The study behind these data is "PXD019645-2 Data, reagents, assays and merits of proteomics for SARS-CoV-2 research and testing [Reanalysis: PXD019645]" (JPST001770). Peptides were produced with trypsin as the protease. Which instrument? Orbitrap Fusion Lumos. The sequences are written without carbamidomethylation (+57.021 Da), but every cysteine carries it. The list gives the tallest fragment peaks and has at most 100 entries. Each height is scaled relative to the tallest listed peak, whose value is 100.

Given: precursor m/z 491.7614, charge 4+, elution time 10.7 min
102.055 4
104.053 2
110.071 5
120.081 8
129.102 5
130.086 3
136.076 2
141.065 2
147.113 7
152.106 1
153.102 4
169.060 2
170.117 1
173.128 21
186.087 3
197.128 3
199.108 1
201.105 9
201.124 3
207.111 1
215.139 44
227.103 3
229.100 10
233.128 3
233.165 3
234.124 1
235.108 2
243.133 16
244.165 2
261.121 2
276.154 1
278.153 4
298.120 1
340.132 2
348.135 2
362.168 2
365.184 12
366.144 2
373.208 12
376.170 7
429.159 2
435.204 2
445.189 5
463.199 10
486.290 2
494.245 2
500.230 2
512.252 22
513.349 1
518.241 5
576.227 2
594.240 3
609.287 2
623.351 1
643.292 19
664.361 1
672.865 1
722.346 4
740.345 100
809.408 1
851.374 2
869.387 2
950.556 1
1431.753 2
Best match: SLANFSAGEHTILHLPEK
Reliability: high
Chemical formula: C88H138N24O27; Mass error: +0.1 ppm; Matched intensity: 19%; Bond coverage: 9 of 17; Neutral mass: 1963.016 Da
Peak identities: {"102.06": "immonium E", "110.07": "immonium H", "120.08": "immonium F", "129.10": "y1-H2O", "130.09": "y1-NH3", "147.11": "y1", "173.13": "a2", "201.12": "b2", "244.17": "a3", "276.15": "y2", "373.21": "y3", "486.29": "y4", "623.35": "y5", "664.36": "y12-NH3²⁺", "672.87": "y12²⁺", "950.56": "y8", "1431.75": "y13"}